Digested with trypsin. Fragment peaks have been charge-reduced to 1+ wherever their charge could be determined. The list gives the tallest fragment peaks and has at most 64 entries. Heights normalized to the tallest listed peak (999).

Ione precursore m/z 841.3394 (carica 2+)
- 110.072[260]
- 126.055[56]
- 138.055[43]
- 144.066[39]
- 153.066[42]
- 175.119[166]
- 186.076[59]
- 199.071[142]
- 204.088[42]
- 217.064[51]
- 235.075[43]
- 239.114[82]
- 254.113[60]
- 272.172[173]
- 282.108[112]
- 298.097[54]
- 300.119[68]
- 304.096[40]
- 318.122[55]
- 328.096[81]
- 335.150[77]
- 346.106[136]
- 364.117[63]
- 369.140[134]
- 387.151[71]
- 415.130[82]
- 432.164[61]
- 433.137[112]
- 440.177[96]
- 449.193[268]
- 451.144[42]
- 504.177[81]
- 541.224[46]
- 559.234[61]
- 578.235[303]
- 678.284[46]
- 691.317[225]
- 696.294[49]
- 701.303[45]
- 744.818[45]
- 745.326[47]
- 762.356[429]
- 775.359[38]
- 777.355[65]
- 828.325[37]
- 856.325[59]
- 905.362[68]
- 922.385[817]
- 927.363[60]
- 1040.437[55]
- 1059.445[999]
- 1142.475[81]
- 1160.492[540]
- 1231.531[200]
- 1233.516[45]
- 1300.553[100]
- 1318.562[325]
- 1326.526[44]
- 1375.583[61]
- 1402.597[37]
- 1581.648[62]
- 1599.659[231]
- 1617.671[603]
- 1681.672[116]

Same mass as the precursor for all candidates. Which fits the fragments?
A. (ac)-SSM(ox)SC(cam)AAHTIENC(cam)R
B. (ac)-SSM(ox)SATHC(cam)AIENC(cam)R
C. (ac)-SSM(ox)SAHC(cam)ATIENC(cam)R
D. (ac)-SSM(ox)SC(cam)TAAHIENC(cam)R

B

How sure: very strong, 99%
Annotated peaks:
* 110.072 = immonium H
* 175.119 = y1
* 199.071 = b2-H2O
* 217.064 = SM(ox)-H2O internal
* 235.075 = SM(ox) internal
* 239.114 = TH internal
* 298.097 = HC(cam) internal
* 300.119 = b3-CH4SO
* 318.122 = y2-NH3
* 335.150 = y2
* 346.106 = b3-H2O
* 364.117 = b3
* 387.151 = b4-CH4SO
* 432.164 = y3-NH3
* 433.137 = b4-H2O
* 449.193 = y3
* 504.177 = b5-H2O
* 559.234 = b6-CH4SO
* 578.235 = y4
* 691.317 = y5
* 696.294 = b7-CH4SO
* 745.326 = y6-NH3
* 762.356 = y6
* 856.325 = b8-CH4SO
* 905.362 = y7-NH3
* 922.385 = y7
* 927.363 = b9-CH4SO
* 1059.445 = y8
* 1142.475 = y9-H2O
* 1160.492 = y9
* 1231.531 = y10
* 1300.553 = y11-H2O
* 1318.562 = y11
* 1681.672 = prec